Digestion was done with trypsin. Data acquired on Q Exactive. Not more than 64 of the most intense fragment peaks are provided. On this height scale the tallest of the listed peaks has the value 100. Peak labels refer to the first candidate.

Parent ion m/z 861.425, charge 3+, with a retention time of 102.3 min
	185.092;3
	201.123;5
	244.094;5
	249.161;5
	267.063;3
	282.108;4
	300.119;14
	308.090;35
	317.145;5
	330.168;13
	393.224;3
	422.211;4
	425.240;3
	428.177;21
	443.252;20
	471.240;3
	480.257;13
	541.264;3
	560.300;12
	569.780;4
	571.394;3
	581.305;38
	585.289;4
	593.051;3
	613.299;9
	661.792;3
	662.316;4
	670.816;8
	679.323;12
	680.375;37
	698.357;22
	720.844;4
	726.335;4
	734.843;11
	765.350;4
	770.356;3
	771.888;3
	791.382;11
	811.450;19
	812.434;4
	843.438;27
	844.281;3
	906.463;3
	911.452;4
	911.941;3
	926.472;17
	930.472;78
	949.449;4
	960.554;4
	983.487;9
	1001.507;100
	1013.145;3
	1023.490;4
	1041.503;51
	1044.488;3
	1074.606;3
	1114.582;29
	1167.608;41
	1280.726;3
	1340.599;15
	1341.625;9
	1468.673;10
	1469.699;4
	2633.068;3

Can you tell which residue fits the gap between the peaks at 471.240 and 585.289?
The difference is 114.049, which corresponds to asparagine (N), residue mass 114.043.

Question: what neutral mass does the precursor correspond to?
In daltons, 2581.253, from (m/z − 1.00728) × 3.

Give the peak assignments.
m/z 393.224: y_3
m/z 480.257: y_4
m/z 581.305: y_5
m/z 680.375: y_6
m/z 843.438: y_7
m/z 930.472: y_8
m/z 1001.507: y_9
m/z 1114.582: y_10
m/z 471.240: b_4
m/z 585.289: b_5
m/z 698.357: b_6
m/z 811.450: b_7
m/z 926.472: b_8
m/z 1041.503: b_9
m/z 569.780: b_10 2+
m/z 613.299: b_11 2+
m/z 1340.599: b_12
m/z 670.816: b_12 2+
m/z 1468.673: b_13
m/z 734.843: b_13 2+
m/z 791.382: b_14 2+
m/z 983.487: y_9-H2O
m/z 1023.490: b_9-H2O
m/z 726.335: b_13-NH3 2+
m/z 249.161: a_2
m/z 185.092: internal PS
m/z 201.123: internal VT
m/z 244.094: internal DQ
m/z 282.108: internal DPS-H2O
m/z 300.119: internal DPS
m/z 428.177: internal PSDQ
m/z 541.264: internal PSDQL

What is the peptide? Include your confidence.
YIGHNIIDDPSDQLASYVTSAFR
Chance of being right: 99%